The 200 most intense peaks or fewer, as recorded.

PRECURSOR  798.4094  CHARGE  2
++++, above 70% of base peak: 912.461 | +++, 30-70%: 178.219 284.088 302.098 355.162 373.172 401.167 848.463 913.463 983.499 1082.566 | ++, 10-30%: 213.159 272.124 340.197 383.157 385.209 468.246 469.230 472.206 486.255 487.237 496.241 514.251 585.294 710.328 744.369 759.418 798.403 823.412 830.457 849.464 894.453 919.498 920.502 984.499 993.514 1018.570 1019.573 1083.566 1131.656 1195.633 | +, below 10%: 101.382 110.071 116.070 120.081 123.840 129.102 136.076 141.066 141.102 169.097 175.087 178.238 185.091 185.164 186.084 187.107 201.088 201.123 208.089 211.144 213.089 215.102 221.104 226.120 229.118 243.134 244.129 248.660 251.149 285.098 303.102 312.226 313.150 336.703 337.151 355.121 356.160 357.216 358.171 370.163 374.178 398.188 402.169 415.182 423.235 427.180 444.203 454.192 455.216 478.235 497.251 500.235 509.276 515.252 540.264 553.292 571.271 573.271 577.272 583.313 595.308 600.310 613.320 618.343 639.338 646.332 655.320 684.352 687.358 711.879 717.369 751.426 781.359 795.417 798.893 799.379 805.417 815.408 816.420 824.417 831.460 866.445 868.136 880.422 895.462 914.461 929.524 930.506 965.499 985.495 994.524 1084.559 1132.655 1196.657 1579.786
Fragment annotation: 340.197: y3 +HLA, 487.237: y4 +M(ox), 744.369: y7 +GSI, 815.408: y8 +A, 912.461: y9 +P, 983.499: y10 +A, 1082.566: y11 +V, 302.098: b3 +EGD, 401.167: b4 +V, 514.251: b5 +I, 613.320: b6 +V, 684.352: b7 +A, 423.235: y4-CH4SO, 848.463: y9-CH4SO, 894.453: y9-H2O, 919.498: y10-CH4SO, 1018.570: y11-CH4SO, 1131.656: y12-CH4SO, 284.088: b3-H2O, 383.157: b4-H2O, 496.241: b5-H2O, 595.308: b6-H2O, 373.172: a4, 486.255: a5, 141.102: internal AP-CO, 169.097: internal AP, 185.164: internal VI-CO, 187.107: internal DV-CO, 201.123: internal SI, 213.159: internal VI, 215.102: internal DV, 226.120: internal PAG, 251.149: internal HL, 272.124: internal GDV, 312.226: internal VIV, 313.150: internal PAGS, 385.209: internal GDVI, 398.188: internal IM(ox)H, 573.271: internal PAGSIM(ox), 110.071: Imm-H, 303.102: b3 M+1, 374.178: a4 M+1, 402.169: b4 M+1, 515.252: b5 M+1, 849.464: y9-CH4SO M+1, 895.462: y9-H2O M+1, 913.463: y9 M+1, 914.461: y9 M+2, 920.502: y10-CH4SO M+1, 984.499: y10 M+1, 985.495: y10 M+2, 1019.573: y11-CH4SO M+1, 1083.566: y11 M+1, 1132.655: y12-CH4SO M+1
Proposed sequence: EGDVIVAPAGSIM(ox)HLA
Posterior probability: 0.99
Other contenders: n/a
Modified residues: oxidation on M13; Calculated monoisotopic mass: 1594.8025 Da; Precursor mass error: +1.1 ppm; Bonds covered: 9 of 15; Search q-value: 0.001; Species: Hordeum vulgare; Observed mass: 1594.804 Da; Stretches of unproven order: E1-D3, G10-I12, H14-A16

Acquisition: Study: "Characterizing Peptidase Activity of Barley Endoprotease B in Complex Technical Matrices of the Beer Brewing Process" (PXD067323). The study's record names Hordeum vulgare subsp. vulgare and Komagataella phaffii. The study characterises the cleavage specificity of recombinant barley endoprotease B, secreted by Komagataella phaffii, in four brewing matrices (raw barley, malt, wort and beer). Matrix extracts were incubated in triplicate with the enzyme or with water as a reference. Released peptides were analysed by peptidomics to derive cleavage motifs and gluten peptide hydrolysis. Sample preparation did not include digestion with a protease. Peptides were fragmented with HCD and the spectra were recorded on Orbitrap Fusion Lumos.